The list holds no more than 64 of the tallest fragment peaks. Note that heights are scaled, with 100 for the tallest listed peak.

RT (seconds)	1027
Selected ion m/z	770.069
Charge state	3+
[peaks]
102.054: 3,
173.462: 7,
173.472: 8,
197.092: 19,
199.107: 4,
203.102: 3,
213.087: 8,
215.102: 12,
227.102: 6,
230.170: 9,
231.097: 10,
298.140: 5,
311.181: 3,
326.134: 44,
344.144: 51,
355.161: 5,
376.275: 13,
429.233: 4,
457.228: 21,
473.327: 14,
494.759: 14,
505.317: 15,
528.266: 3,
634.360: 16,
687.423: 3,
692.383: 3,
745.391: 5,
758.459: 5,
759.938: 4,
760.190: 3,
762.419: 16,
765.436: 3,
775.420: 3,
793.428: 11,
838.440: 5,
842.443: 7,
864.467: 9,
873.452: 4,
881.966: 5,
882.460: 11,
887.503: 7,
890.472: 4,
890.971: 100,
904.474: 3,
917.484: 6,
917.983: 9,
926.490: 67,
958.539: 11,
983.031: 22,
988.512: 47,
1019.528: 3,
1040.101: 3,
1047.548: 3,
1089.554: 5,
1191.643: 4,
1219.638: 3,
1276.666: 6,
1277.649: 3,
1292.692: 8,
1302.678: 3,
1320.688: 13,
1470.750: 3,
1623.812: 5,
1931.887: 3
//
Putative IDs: {"(+42.01)-ATEIAPGRPGNLTPEQEEK(+229.16)": "99%"}
Mods: acetylation on the N-terminus and a TMT 6/10/11-plex tag on K19
Elemental formula: C96[13C]4H163N26[15N]O35
Share of listed intensity explained: 83%
Bonds covered: 12 of 18
Source protein: Putative phosphatidylinositol transporter protein (CTHT_0017550, G0S2K5)
Protein positions: 2-20
Protein's organism: Chaetomium thermophilum
Peak annotations: immonium E 102.054, b2-18 197.092, int TP 199.107, int TE-28 203.102, int TE-18 213.087, b2 215.102, int PE 227.102, tag ion 230.170, int TE 231.097, int PGR 311.181, b3-18 326.134, b3 344.144, int PEQ 355.161, y1 376.275, a4 429.233, b4 457.228, y6^2 494.759, y2 505.317, b5 528.266, y3 634.360, y4-17 745.391, y4 762.419, b8 838.440, y13^2 842.443, y5-18 873.452, y14-18^2 881.966, y14-17^2 882.460, y14^2 890.971, b9-18 917.484, y15-17^2 917.983, y15^2 926.490, y16^2 983.031, y6 988.512, y17^2 1047.548, y7 1089.554, a12 1191.643, b12 1219.638, a13 1292.692, b13-18 1302.678, b13 1320.688, y11 1470.750

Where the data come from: The biological material was derived from Thermochaetoides thermophila. Sample conditions: strain: CGMCC 3.17990; material: mycelium; medium: CCM medium; time: 3 days growth; temperature: 30, 50 and 55 °C mixed in one TMT set; fraction: 1. Protease used: trypsin. Precursors were fragmented using HCD; instrument: Q Exactive Plus.